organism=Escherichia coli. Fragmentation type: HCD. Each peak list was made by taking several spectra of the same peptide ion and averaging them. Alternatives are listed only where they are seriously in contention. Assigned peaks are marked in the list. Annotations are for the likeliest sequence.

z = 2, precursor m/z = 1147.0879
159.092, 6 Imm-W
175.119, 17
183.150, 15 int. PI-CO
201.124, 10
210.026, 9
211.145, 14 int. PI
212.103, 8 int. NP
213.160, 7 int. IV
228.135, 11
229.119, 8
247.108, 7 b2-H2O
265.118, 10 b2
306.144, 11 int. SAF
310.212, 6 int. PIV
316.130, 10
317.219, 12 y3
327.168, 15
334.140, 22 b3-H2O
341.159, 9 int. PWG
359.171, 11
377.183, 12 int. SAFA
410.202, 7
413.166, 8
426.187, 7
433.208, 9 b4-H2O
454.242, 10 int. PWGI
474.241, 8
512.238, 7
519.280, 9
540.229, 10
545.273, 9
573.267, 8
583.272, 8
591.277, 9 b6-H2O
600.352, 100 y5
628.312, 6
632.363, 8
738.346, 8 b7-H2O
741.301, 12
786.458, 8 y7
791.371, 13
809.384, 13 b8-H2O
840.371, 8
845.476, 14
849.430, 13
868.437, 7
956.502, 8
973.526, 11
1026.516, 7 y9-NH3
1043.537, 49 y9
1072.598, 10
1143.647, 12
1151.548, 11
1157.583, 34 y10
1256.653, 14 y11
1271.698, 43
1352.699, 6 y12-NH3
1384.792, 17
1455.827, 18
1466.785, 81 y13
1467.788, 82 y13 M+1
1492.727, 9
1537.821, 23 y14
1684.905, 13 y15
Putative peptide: YTSVSAFAPIVNPC[+57.0215]SVPWGIK, 99%
Mods: carbamidomethylation on C14
Share of listed intensity explained: 61%
Protein: S-formylglutathione hydrolase YeiG (yeiG, P33018)
Residues: 162-182
Taxon: Escherichia coli
Residues the ladder does not order: Y1-T2, S3-A6, P9-I10, P13-C14, S15-V16, P17-W18, G19-K21